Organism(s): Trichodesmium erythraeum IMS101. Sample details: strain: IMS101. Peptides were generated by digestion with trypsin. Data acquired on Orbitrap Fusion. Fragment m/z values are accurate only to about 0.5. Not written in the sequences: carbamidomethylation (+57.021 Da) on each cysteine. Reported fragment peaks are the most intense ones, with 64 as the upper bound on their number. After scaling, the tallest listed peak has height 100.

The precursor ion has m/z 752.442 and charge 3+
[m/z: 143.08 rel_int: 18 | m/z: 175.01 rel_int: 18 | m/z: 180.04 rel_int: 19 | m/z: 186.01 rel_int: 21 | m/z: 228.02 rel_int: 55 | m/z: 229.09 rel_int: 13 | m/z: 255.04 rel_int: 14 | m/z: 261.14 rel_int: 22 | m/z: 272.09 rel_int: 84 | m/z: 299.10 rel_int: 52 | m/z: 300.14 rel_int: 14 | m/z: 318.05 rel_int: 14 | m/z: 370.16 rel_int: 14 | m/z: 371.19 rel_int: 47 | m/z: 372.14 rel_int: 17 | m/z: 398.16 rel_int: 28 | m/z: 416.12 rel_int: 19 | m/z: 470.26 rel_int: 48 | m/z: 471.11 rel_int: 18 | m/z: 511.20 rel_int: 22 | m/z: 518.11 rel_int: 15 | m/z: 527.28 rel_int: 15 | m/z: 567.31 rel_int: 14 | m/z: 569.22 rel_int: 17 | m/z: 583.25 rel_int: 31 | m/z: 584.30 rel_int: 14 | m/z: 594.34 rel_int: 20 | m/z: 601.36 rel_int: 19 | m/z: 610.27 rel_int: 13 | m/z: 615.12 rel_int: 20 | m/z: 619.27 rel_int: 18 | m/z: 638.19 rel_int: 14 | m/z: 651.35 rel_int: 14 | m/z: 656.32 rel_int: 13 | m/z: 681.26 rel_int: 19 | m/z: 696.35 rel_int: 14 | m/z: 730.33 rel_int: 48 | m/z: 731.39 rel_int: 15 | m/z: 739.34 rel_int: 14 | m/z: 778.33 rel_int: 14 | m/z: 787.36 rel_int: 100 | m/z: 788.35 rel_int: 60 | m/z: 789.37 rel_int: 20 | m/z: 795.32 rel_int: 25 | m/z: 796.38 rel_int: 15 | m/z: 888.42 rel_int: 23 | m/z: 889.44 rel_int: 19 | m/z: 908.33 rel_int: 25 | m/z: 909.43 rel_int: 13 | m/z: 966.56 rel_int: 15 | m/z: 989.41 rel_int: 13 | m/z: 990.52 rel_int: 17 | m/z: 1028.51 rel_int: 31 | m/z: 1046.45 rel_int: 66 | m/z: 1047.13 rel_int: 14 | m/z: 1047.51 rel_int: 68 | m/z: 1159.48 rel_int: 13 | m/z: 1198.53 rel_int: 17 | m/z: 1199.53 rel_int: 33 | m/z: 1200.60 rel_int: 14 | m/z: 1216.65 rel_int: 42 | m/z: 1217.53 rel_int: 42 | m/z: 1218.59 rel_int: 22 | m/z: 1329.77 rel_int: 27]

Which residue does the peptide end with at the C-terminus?
R, arginine.

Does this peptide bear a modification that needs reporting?
None to report.

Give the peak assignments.
y1 +R (175.01) | y2 +P (272.09) | y3 +V (371.19) | y3^2 (186.01) | y4 +V (470.26) | y5 +L (583.25) | y6 +F (730.33) | y7 +G (787.36) | y8 +T (888.42) | y9 +T (989.41) | y10 +G (1046.45) | y11 +L (1159.48) | y12 +G (1216.65) | y13 +I (1329.77) | b2 +LN (228.02) | b3 +A (299.10) | b4 +V (398.16) | y2-17 (255.04) | y10-18 (1028.51) | y13-18^2 (656.32) | b7-17 (638.19) | b9-18 (795.32) | b11-18^2 (511.20) | a4 (370.16) | y3 13C (372.14) | y4 13C (471.11) | y5 13C (584.30) | y6 13C (731.39) | y7 13C (788.35)

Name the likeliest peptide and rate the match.
LNAVSGIGTLIGLGTTGFLVVPR (99%)

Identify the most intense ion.
m/z 787.36, ion y7, the last 7 residues (GFLVVPR), charge 1+.

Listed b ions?
b2, b3 and b4.

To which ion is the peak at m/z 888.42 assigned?
The identity of the m/z 888.42 peak is y8: the last 8 residues (TGFLVVPR), charge 1+.

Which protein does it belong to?
PUCC protein (Tery_0459, Q119A7), residues 309 to 331.